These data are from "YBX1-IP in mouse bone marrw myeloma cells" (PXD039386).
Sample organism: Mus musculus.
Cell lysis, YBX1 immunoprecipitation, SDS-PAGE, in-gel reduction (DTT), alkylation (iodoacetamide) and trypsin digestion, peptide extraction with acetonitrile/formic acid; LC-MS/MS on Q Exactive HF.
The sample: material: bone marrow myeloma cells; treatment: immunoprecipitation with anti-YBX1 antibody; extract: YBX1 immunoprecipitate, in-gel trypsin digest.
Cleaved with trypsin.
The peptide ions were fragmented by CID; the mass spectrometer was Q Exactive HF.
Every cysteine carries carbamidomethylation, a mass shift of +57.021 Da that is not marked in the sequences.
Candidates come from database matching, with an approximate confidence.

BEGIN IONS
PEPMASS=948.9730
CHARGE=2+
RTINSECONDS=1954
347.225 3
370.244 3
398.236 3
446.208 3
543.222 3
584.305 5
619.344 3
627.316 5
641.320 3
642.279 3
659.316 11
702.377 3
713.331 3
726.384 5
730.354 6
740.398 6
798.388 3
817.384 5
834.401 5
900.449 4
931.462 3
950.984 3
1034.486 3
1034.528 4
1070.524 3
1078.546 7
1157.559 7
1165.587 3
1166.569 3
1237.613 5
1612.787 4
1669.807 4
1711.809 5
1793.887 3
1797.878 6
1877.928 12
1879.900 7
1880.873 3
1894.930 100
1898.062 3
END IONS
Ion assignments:
y5	627.32
y6 +V	726.38
y9 +TDQ	1070.52
y10 +S	1157.56
y15	1612.79
y16 +G	1669.81
y17 +Q	1797.88
b4	398.24
b6 +GE	584.31
b7 +G	641.32
b8 +V	740.40
y13-NH3²⁺	713.33
y15-NH3²⁺	798.39
a4	370.24
Best candidate: VQGLGEGVSTDQVGEFFK
Conf.: very strong, 99%
Modified residues: none | Molecular formula: C84H129N21O29 | Theoretical neutral mass: 1895.9265 Da | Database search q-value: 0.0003 | Cleavage: one end was not made by the enzyme | Residues whose order the peaks leave open: G5-E6, T10-Q12, G14-K18